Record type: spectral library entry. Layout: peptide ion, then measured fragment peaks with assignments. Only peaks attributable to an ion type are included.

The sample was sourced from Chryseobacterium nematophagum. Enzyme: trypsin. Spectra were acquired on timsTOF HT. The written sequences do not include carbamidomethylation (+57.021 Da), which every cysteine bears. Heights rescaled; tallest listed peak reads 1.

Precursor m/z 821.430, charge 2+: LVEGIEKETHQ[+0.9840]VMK
278.155 (0.01) y2
748.382 (0.02) b13++
873.416 (0.02) y7
1001.515 (0.02) y8
1130.548 (0.02) y9
1265.638 (0.05) b11
1300.662 (0.05) y11
1364.706 (0.06) b12
1429.700 (0.07) y12
1528.770 (0.02) y13
1641.857 (1.00) precursor
ID confidence: high, 95%

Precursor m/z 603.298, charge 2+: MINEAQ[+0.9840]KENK
217.135 (0.02) a2
245.130 (0.02) b2
315.130 (0.02) int NEA
359.172 (0.05) b3
372.190 (0.03) y3-H2O
390.201 (0.02) y3
415.204 (0.02) y7-H2O++
444.171 (0.04) int NEAQ[+0.9840]
488.216 (0.02) b4
501.264 (0.02) y4-NH3
518.293 (0.14) y4
629.325 (0.05) y5-H2O
647.335 (0.10) y5
688.299 (0.03) b6
700.365 (0.03) y6-H2O
701.351 (0.03) y6-NH3
718.373 (0.31) y6
829.405 (0.04) y7-H2O
847.416 (0.17) y7
943.450 (0.02) y8-H2O
944.431 (0.25) y8-NH3
961.459 (1.00) y8
1056.518 (0.02) y9-H2O
1057.516 (0.02) y9-NH3
1059.474 (0.04) b9
1074.544 (0.14) y9
1205.584 (0.74) precursor
ID confidence: very high, 99%